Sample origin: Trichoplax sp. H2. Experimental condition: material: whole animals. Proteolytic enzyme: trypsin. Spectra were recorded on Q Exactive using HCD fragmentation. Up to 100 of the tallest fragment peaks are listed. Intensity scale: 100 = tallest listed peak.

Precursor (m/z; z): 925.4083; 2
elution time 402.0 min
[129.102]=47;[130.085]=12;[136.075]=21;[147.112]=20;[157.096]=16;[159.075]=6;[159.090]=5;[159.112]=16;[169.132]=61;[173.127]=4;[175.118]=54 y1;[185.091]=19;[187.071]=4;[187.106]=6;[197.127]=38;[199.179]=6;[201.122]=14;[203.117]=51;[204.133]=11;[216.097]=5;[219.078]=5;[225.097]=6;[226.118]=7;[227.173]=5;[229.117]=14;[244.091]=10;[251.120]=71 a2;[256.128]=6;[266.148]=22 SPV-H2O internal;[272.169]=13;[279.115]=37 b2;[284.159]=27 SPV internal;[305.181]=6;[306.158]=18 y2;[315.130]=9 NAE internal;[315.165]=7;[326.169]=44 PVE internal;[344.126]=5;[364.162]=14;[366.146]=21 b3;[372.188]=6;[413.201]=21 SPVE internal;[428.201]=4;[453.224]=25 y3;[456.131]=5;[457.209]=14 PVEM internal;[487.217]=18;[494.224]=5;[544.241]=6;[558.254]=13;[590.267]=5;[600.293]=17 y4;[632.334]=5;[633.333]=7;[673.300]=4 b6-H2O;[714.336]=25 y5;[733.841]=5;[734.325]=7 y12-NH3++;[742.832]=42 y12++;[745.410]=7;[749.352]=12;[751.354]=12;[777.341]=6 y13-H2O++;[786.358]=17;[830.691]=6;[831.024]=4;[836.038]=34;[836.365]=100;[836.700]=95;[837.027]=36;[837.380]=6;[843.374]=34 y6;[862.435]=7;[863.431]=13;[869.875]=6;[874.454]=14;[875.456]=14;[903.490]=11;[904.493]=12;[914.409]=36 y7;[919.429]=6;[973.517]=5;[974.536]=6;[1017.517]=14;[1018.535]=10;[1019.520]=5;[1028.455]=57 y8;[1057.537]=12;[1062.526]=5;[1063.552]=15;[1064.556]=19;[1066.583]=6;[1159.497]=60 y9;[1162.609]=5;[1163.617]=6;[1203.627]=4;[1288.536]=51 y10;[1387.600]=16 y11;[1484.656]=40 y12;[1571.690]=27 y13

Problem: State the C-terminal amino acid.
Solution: R = arginine.

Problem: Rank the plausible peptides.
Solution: FMSPVEMNAENFFMR
Est. probability: 0.99
Competing matches: none found